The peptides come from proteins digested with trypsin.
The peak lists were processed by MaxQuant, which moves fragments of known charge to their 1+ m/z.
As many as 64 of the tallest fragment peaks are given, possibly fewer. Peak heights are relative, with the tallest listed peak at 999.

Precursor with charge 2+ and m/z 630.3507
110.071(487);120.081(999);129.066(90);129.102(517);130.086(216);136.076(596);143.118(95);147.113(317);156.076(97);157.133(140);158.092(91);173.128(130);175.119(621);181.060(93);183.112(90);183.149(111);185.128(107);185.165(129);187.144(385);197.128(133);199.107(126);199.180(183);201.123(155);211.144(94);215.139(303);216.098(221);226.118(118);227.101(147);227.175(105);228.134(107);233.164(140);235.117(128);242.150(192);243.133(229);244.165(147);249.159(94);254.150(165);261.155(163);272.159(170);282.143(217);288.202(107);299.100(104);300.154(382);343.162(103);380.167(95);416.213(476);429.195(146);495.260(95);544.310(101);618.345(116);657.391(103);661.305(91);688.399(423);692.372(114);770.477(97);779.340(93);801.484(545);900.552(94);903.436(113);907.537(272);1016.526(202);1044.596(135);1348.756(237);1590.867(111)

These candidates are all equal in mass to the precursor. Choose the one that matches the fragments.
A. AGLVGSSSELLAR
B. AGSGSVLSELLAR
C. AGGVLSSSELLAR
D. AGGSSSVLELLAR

Selected: B, AGSGSVLSELLAR.

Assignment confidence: 0.99
Peaks accounted for: 175.12 y1, 688.40 y6, 801.48 y7, 900.55 y8, 1044.60 y10, 129.07 b2, 216.10 b3, 158.09 y1-NH3